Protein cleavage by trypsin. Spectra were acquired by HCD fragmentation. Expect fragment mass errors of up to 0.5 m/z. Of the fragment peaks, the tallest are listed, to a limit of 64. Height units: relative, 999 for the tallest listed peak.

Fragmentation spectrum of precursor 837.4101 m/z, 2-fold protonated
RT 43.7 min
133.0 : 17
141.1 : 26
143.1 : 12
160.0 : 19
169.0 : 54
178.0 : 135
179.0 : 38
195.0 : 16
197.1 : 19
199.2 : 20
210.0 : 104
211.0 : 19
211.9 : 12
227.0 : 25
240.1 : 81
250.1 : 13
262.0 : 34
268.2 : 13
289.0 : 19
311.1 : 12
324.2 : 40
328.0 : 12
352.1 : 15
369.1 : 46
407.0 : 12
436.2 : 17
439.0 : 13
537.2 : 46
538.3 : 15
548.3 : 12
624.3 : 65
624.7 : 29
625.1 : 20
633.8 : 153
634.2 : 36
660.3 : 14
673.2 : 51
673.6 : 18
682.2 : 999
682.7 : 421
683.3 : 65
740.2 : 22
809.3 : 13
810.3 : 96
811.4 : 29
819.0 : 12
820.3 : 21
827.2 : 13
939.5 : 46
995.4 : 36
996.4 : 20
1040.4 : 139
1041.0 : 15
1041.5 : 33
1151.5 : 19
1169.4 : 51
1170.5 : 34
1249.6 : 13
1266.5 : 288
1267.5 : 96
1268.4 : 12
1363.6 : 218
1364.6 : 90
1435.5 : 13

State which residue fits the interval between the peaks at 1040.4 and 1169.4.
The interval measures 129.0 and matches glutamate (E), residue mass 129.0.

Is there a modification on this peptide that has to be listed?
Yes, it is modified: carbamylation on the N-terminus.

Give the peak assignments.
369.1 y3 | 537.2 y5 | 624.3 y6 | 810.3 y8 | 939.5 y9 | 1040.4 y10 | 1169.4 y11 | 1266.5 y12 | 633.8 y12++ | 1363.6 y13 | 682.2 y13++ | 240.1 b2 | 634.2 b6 | 624.7 y12-H2O++ | 673.2 y13-H2O++ | 538.3 y5 M+1 | 811.4 y8 M+1 | 1170.5 y11 M+1 | 1267.5 y12 M+1 | 1364.6 y13 M+1

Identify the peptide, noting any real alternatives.
[+43.0058]-VPAPPETEGESPAPPR
Certainty: 85%
Lower-ranked matches: n/a